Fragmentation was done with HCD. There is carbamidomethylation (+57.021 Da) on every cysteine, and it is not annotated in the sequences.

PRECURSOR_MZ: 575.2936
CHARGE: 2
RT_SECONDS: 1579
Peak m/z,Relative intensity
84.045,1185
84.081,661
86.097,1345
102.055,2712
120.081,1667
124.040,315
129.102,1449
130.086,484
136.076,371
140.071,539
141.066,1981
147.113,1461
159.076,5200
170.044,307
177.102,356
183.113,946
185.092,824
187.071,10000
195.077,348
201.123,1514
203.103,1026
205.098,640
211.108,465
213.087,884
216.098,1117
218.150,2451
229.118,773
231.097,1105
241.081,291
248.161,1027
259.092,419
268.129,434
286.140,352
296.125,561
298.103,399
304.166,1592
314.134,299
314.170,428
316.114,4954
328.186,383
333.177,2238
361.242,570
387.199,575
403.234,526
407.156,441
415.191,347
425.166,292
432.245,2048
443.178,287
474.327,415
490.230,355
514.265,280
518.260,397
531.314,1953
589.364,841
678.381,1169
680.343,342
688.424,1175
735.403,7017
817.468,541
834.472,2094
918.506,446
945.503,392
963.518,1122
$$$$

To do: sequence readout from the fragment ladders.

The 2+ precursor ion, m/z 575.2936, has neutral mass 1148.573 Da.

From a start of water plus a proton (19.018), the y ions read from the C-terminal end:
y1 147.113: +128.095 = K
y2 218.150: +71.037 = A
y3 333.177: +115.027 = D
y4 432.245: +99.068 = V
y5 531.314: +99.069 = V
y6 678.381: +147.067 = F
y7 735.403: +57.022 = G
y8 834.472: +99.069 = V
y9 963.518: +129.046 = E
The gap from the last y ion to the whole peptide (MH+) is 186.06, which corresponds to a gap consistent with W, or A + D, or E + G

The b ions, taken from the N-terminus, build up from a proton (1.007):
b? 187.071: +186.064 = a gap consistent with W, or A + D, or E + G
b? 316.114: +129.043 = E

Partial sequence: <gap 186.064>EVGFVVDAK.

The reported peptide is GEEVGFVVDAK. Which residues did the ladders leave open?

186.064 = GE (calculated 186.064)
Peptide mass: 1148.571 Da (calculated).

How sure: 99%
Peaks accounted for:
b2+	187.071
y7+	735.403
a2+	159.076
b3+	316.114
Imm-E	102.055
y2+	218.150
y3+	333.177
y8+	834.472
y4+	432.245
y5+	531.314
Imm-F	120.081
VGF internal	304.166
y2-NH3+	201.123
y1+	147.113
y1-H2O+	129.102
Imm-E-H2O	84.045
y6+	678.381
y9+	963.518
EE-CO internal	231.097
EV internal	229.118
Imm-K-NH3	84.081
GF internal	205.098
VGFV internal	403.234
y1-NH3+	130.086
EV-H2O internal	211.108
EVG-H2O internal	268.129
VVD internal	314.170
EE internal	259.092
b3-H2O+	298.103
y9-H2O+	945.503
GF-CO internal	177.102
EVG internal	286.140
EE-H2O internal	241.081